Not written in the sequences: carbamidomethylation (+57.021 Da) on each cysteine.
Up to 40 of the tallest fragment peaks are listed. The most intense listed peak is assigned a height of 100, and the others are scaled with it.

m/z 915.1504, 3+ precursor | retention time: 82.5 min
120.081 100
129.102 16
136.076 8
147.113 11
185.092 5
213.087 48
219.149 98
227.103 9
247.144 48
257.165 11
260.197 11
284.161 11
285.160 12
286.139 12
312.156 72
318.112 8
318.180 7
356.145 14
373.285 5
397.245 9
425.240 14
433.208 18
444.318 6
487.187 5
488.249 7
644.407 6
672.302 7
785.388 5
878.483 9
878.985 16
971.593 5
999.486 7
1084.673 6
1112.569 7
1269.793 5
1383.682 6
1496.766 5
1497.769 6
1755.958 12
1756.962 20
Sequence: FVADMPDVLPEEMGKIDVIAEALLK
P(correct): 0.99
Other candidates: none close
Mods: none | Elemental formula: C124H203N27O38S2 | Monoisotopic mass: 2742.4224 Da | Error: +2.5 ppm | Bond coverage: 8 of 24 | Stretches of unproven order: F1-V2, M5-L9, P10-E21
Annotation:
  120.081 F immonium
  129.102 y1-H2O
  147.113 y1
  185.092 internal PD-CO
  213.087 internal PD
  219.149 a2
  227.103 internal PE
  247.144 b2
  260.197 y2
  286.139 internal VAD
  312.156 internal PDV
  318.112 internal ADM
  318.180 b3
  356.145 internal PEE
  373.285 y3
  425.240 internal PDVL
  433.208 b4
  444.318 y4
  487.187 internal PEEM
  672.302 internal PEEMGK
  878.483 y16++
  878.985 y16++ 13C
  1755.958 y16
  1756.962 y16 13C

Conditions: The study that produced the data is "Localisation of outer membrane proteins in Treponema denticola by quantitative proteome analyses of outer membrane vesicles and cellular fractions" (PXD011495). Taxonomy: Treponema denticola ATCC 35405. Conditions of this sample: strain: ATCC 35405. Cleaved with trypsin. Mass spectrometer: Q Exactive. Fragmentation method: HCD.